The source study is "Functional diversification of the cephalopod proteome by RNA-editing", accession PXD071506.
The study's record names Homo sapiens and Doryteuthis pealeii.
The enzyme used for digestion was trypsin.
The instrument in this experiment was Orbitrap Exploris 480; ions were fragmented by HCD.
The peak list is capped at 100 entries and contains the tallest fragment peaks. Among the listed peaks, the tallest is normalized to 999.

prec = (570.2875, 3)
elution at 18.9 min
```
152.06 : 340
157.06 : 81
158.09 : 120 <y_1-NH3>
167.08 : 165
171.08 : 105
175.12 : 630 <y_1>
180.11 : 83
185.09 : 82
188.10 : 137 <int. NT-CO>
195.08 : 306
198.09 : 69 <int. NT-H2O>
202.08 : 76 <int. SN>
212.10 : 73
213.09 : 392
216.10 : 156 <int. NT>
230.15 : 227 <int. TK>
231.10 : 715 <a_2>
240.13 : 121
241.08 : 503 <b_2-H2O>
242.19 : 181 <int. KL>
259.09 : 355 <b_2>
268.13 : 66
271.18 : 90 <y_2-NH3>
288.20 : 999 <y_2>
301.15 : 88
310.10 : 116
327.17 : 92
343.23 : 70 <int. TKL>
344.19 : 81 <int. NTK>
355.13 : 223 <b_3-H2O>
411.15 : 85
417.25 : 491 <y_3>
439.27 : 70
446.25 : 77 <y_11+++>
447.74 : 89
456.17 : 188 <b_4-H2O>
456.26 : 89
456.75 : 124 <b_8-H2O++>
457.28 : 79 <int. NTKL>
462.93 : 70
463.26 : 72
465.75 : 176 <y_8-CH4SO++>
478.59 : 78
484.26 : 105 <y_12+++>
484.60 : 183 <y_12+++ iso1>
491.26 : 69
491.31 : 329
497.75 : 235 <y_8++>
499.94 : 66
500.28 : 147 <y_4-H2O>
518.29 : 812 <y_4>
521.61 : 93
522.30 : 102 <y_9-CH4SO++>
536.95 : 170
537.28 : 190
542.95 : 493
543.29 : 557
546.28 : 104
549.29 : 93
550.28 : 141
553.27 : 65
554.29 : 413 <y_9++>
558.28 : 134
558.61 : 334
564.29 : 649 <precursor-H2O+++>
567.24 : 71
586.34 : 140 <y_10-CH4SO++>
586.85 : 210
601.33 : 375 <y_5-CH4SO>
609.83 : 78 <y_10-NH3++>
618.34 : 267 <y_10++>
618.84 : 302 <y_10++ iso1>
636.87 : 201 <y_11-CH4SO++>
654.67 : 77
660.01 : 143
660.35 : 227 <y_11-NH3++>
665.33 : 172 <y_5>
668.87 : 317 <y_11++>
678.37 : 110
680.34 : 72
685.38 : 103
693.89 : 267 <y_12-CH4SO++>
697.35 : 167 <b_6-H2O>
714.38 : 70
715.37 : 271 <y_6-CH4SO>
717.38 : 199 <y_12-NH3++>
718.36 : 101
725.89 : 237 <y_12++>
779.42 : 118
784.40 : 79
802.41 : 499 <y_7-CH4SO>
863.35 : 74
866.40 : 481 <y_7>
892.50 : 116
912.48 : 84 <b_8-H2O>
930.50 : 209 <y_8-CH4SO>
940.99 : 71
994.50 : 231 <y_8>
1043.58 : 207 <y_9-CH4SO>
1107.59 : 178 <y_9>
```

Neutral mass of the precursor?
The m/z less the proton mass (1.00728), all multiplied by 3, is 1707.841 Da.

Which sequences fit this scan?
EENTKLKSNM(ox)TEIR [confident]